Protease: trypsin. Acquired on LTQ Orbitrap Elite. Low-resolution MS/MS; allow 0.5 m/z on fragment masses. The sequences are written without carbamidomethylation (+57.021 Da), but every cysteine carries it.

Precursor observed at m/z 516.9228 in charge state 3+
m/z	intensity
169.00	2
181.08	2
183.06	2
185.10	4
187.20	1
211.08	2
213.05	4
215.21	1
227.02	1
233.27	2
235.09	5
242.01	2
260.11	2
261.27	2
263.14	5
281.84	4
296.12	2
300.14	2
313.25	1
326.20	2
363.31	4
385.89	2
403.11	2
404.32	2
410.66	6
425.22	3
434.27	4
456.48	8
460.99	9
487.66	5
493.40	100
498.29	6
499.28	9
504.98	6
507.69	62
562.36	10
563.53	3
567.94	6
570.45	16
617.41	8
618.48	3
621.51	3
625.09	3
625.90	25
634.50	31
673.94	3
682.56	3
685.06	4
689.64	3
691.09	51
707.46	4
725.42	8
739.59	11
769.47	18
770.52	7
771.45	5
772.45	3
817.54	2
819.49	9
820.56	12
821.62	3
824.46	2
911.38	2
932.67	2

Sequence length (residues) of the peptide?
It has 12 residues.

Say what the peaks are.
| m/z | ion |
|---|---|
| 425.22 | y3 |
| 562.36 | y4 |
| 725.42 | y5 |
| 911.38 | y6 |
| 456.48 | y6(2+) |
| 570.45 | y8(2+) |
| 634.50 | y9(2+) |
| 691.09 | y10(2+) |
| 460.99 | y10(3+) |
| 739.59 | y11(2+) |
| 493.40 | y11(3+) |
| 824.46 | b7 |
| 685.06 | b11(2+) |
| 707.46 | y5-18 |
| 563.53 | y4 iso1 |

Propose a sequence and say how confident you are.
APIQDIWYHEDR[+6.0201]
Probability correct: 99%